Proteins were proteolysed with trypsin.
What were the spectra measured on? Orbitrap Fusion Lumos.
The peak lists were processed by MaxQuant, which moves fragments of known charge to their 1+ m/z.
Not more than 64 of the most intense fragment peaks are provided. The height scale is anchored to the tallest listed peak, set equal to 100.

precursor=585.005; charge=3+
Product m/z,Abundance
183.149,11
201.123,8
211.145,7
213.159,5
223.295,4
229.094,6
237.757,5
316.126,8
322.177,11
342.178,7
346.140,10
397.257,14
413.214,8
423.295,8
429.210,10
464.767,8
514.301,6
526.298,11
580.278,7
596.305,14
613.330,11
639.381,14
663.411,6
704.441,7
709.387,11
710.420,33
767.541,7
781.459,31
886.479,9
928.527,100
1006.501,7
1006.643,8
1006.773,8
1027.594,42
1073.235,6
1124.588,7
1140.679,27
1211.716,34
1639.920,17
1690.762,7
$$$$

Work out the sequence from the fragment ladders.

Charge 3+ and m/z 585.005 put the neutral mass of the precursor at 1751.993 Da.

y series from the C-terminal end, starting value H2O + H+ (19.018):
y ion 397.257: +378.239 = an open gap
y ion 526.298: +129.041 = E
y ion 639.381: +113.083 = L/I
y ion 710.420: +71.039 = A
y ion 781.459: +71.039 = A
y ion 928.527: +147.068 = F
y ion 1027.594: +99.067 = V
y ion 1140.679: +113.085 = L/I
y ion 1211.716: +71.037 = A
y ion 1639.920: +428.204 = an open gap
Subtracting the last y ion from MH+: 113.08 = L/I

Series: b; read from: N-terminus; start: a proton (1.007):
b2 201.123: +200.116 = a gap, perhaps L/I + S, or T + V
b4 429.210: +228.087 = a gap, perhaps M + P, or N + N
b6 613.330: +184.120 = a gap, perhaps A + L/I

Between the cleavages of b 201.123 and y 1639.920, by the precursor mass: 87.04 = S
Between the cleavages of b 429.210 and y 1211.716, by the precursor mass: 113.08 = L/I

Partial sequence: LS(228.087 Da)LALVFAALE(378.239 Da). Any L could be I.

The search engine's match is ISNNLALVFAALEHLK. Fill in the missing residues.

The gap of 228.087 is NN, calculated 228.086.
The gap of 378.239 is HLK, calculated 378.238.
Its calculated mass is 1751.993 Da, and the precursor gives 1751.993.

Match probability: 99%
Fragment ions:
201.123  b2
213.159  internal-LV
229.094  internal-NN
316.126  internal-SNN
342.178  internal-NNL
397.257  y3
413.214  internal-NNLA
429.210  b4
464.767  y8(2+)
514.301  y9(2+)
526.298  y4
596.305  b6-NH3
613.330  b6
639.381  y5
709.387  b7-NH3
710.420  y6
781.459  y7
928.527  y8
1027.594  y9
1140.679  y10
1211.716  y11
1639.920  y15